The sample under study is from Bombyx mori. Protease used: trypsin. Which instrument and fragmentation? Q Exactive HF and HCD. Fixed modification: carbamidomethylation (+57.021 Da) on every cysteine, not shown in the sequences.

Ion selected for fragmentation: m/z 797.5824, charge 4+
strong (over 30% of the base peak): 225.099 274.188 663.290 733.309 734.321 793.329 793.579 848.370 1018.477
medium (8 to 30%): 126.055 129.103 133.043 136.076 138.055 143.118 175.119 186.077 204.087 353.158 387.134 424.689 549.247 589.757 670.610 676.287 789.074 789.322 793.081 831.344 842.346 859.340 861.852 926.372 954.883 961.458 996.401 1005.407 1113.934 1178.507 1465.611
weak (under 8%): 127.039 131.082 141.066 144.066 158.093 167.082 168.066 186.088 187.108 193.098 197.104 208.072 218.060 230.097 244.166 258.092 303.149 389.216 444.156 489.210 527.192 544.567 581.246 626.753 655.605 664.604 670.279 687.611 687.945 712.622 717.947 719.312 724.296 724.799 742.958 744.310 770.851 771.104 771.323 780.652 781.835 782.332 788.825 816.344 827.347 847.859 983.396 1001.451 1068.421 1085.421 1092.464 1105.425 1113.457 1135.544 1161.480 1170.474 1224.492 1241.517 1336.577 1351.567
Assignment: SHQTCVNQHCVNPCEGTCGINANCDVR
Assignment confidence: 99%
Chemical formula: C122H195N45O46S5 | Calculated mass: 3186.2906 Da | Bond coverage: 21 of 26 | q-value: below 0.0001 | From protein: Bm8 interacting protein 2d-4 (100500751, D5MTP5) | Location: 97-123 | Measured neutral mass: 3186.300 Da | Residues whose order the peaks leave open: S1-H2, T4-N7, Q8-H9
Assigned peaks: immonium C(cam) at 133.04, y1-17 at 158.09, y1 at 175.12, int(NA) at 186.09, a2 at 197.10, int(CG) at 218.06, b2 at 225.10, int(PC-28) at 230.10, int(PC) at 258.09, y2 at 274.19, b3 at 353.16, int(PCE) at 387.13, y3 at 389.22, y7^2+ at 424.69, int(PCEG) at 444.16, b12^3+ at 489.21, y4 at 549.25, y10-17^2+ at 581.25, y10^2+ at 589.76, b10^2+ at 626.75, y5 at 663.29, b17^3+ at 670.61, b11^2+ at 676.29, b12-18^2+ at 724.30, b12-17^2+ at 724.80, b12^2+ at 733.31, y6 at 734.32, b19^3+ at 742.96, b20^3+ at 780.65, b13^2+ at 781.84, b13^2+ isotope at 782.33, precursor-18^4+ at 793.08, precursor-17^4+ at 793.33, precursor-17^4+ isotope at 793.58, b7 at 827.35, y7-17 at 831.34, b22^3+ at 842.35, y7 at 848.37, b14^2+ at 861.85, b15^2+ at 926.37, b16^2+ at 954.88, y8 at 961.46, b17-18^2+ at 996.40, y9-17 at 1001.45, b17^2+ at 1005.41, y9 at 1018.48, b18^2+ at 1085.42, b9 at 1092.46, b19-17^2+ at 1105.43, b19^2+ at 1113.93, y10-17 at 1161.48, b20^2+ at 1170.47, y10 at 1178.51, y12 at 1336.58, b11 at 1351.57, b12 at 1465.61